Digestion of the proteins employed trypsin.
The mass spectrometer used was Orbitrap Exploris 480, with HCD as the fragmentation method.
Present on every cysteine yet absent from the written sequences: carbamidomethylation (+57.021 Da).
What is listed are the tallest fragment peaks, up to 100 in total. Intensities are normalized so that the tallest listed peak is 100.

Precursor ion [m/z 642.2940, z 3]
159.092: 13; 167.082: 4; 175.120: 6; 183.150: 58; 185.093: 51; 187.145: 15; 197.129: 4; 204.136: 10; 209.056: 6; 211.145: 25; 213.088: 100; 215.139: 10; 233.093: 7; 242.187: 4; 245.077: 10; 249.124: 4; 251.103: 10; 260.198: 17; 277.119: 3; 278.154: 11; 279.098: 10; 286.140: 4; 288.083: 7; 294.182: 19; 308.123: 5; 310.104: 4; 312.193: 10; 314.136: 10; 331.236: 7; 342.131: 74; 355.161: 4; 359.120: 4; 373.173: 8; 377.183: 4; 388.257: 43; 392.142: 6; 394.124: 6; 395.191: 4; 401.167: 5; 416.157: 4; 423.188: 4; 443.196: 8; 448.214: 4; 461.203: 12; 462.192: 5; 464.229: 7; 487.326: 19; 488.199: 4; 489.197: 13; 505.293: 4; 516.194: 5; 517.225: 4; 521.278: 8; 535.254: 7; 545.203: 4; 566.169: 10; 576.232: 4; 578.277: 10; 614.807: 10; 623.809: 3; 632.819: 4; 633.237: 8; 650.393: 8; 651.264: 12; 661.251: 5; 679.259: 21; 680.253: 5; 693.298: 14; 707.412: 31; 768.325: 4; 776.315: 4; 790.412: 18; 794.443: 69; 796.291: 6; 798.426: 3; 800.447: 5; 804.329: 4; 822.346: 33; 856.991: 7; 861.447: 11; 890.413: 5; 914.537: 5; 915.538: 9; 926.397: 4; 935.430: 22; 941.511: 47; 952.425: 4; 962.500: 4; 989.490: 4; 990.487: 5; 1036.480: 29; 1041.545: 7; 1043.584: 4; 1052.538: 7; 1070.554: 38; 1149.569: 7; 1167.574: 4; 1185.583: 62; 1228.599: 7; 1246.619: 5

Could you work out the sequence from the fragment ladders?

Precursor (3+) at m/z 642.2940: neutral mass 1923.860 Da.

Starting from water plus a proton (19.018), the y series reads from the C-terminus:
y2 278.154: +259.136 = a gap (could be K + M, in either order)
y3 464.229: +186.075 = W
y4 578.277: +114.048 = N
y5 693.298: +115.021 = D
y6 822.346: +129.048 = E
y7 935.430: +113.084 = L/I
y8 1036.480: +101.050 = T
y9 1149.569: +113.089 = L/I
y10 1246.619: +97.050 = P
Gap between the last y ion and the whole peptide (MH+): 678.25 = a stretch that the mass alone does not identify

b series, reading in from the N-terminus, initial value a proton (1.007):
b2 279.098: +278.091 = a gap (could be D + Y, or F + M, or M + M(+15.99), in either order)
b3 394.124: +115.026 = D
b5 566.169: +172.045 = a gap (could be D + G, in either order)
b6 679.259: +113.090 = L/I
b7 776.315: +97.056 = P

That gives [gap 278.091]D[gap 172.045]LPLTLEDNW[gap 259.136]; these steps do not settle the rest. L is written for L/I.

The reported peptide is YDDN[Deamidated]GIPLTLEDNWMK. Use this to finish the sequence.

Gap 278.091 -> YD (278.090)
Gap 172.045 -> N[Deamidated]G (172.048)
Gap 259.136 -> MK (259.135)
The peptide's calculated mass is 1923.856 Da.

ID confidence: good
Peaks accounted for:
| m/z | ion |
|---|---|
| 159.092 | immonium W |
| 251.103 | a2 |
| 278.154 | y2 |
| 279.098 | b2 |
| 394.124 | b3 |
| 464.229 | y3 |
| 566.169 | b5 |
| 578.277 | y4 |
| 614.807 | y10-H2O²⁺ |
| 623.809 | y10²⁺ |
| 651.264 | a6 |
| 661.251 | b6-H2O |
| 679.259 | b6 |
| 693.298 | y5 |
| 776.315 | b7 |
| 804.329 | y6-H2O |
| 822.346 | y6 |
| 935.430 | y7 |
| 1036.480 | y8 |
| 1149.569 | y9 |
| 1228.599 | y10-H2O |
| 1246.619 | y10 |